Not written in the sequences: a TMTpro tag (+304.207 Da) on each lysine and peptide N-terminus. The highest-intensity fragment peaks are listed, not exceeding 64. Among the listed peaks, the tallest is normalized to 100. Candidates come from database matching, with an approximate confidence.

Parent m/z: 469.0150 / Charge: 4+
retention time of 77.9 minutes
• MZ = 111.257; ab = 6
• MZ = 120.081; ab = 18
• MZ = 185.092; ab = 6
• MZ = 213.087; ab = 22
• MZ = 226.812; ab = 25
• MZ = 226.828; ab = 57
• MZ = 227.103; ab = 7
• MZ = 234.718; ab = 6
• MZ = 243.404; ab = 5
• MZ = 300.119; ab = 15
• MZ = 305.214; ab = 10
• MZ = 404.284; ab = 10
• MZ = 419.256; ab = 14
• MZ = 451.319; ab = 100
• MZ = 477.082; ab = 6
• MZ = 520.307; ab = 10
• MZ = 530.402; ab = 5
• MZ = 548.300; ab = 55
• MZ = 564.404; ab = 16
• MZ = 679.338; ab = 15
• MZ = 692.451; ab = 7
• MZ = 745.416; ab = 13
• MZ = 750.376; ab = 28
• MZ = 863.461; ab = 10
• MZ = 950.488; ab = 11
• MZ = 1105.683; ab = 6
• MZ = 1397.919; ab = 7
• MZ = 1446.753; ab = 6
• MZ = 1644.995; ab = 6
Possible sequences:
1. NEMALSPDFIK (prob. 99%)
PTMs: only the fixed ones | Formula: C72[13C]14H139N15[15N]4O24S | Theoretical neutral mass: 1872.0312 Da | Error: -0.2 ppm | Matched intensity: 66% | Bond coverage: 8 of 10 | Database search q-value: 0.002 | Source protein: Citrate synthase (citZ, Q6MQB4) | Location: 76-86 | Species: Bdellovibrio bacteriovorus | Precursor neutral mass: 1872.031 Da | Stretches of unproven order: P7-F9
Explained peaks: imm. F (120.08), internal SP (185.09), internal PD (213.09), internal SPD (300.12), tag ion (305.21), b1 (419.26), y1 (451.32), a2 (520.31), b2 (548.30), y2 (564.40), b3 (679.34), b4 (750.38), b5 (863.46), b6 (950.49)

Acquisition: The biological source of the sample is Bdellovibrio bacteriovorus HD100. Sample details: strain: HD100 and K-12 MG1655; material: cell pellet; genotype: wild type; medium: Ca/HEPES buffer. Enzymatic digestion was performed using trypsin. Instrument for these spectra: Orbitrap Fusion Lumos.